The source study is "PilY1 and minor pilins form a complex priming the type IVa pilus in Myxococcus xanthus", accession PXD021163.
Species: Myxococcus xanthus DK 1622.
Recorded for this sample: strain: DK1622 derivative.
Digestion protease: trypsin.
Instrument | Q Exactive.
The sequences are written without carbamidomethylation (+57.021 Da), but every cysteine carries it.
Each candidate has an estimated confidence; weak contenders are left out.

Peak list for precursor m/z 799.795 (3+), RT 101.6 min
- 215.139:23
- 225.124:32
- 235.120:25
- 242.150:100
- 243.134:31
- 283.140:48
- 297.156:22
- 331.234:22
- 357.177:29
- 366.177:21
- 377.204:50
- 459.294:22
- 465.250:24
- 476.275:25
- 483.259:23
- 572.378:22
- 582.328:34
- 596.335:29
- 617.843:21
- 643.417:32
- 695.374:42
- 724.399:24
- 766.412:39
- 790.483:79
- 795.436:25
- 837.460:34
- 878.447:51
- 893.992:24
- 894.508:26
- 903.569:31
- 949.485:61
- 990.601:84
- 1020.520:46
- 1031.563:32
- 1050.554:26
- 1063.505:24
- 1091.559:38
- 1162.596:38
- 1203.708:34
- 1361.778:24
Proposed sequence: LQPGQTVLAQGTGGVSIFALQLAK - 90%
Modified residues: none | Elemental formula: C108H181N29O32 | Calculated mass: 2396.3427 Da | Bond coverage: 11 of 23 | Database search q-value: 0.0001 | Protein: Oxidoreductase, zinc-binding dehydrogenase family (MXAN_2282, Q1DA20) | Protein's organism: Myxococcus xanthus | Stretches of unproven order: L1-Q2, P3-V7, L8-Q10, G11-T12, G13-V15, L22-K24
Assigned peaks:
b2 242.150
y9 990.601
y7 790.483
int QPG 283.140
y12 1203.708
b2-17 225.124
y6 643.417
y8 903.569
b7 724.399
y14 1361.778
int PGQTV 483.259
y3 331.234
y5 572.378
y4 459.294
Looks chimeric with: LENPAAVAAVNLAAAAASSEVVTEK (3+, m/z 799.43): b2 243.134, b3 357.177, y3 377.204, y4 476.275, b7 695.374, b8 766.412, y8 878.447, y9 949.485, y10 1020.520, b11 1050.554, y11 1091.559, y12 1162.596